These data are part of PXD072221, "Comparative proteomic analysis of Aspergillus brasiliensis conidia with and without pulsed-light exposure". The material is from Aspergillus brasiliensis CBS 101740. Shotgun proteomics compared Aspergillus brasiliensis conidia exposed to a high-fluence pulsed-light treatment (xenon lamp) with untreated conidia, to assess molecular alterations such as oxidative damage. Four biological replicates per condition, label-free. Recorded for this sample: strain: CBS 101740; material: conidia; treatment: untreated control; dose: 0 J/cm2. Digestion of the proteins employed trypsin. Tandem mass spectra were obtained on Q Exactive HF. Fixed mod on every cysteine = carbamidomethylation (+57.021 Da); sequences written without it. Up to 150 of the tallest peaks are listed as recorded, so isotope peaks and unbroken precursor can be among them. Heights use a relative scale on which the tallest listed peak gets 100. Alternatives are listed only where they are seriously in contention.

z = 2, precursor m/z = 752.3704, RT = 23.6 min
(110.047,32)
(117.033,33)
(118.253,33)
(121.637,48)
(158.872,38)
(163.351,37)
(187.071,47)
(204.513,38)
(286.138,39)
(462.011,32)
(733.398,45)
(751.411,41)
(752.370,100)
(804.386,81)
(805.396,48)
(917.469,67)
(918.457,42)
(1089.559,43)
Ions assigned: 187.07: b2+, 286.14: b3+, 752.37: p++, 804.39: y7+, 805.40: y7+ M+1, 917.47: y8+, 1089.56: y10+
Candidates, best first:
* GEVETAISQNEAQK, 0.90
Modified residues: none
Calculated monoisotopic mass: 1502.7213 Da
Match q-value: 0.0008
Protein: Uncharacterized protein (ASPBRDRAFT_256920, A0A1L9V2R8)
Organism: Aspergillus brasiliensis
Precursor neutral mass: 1502.726 Da
Order taken from the database: G1-E2, T5-A6, S8-K14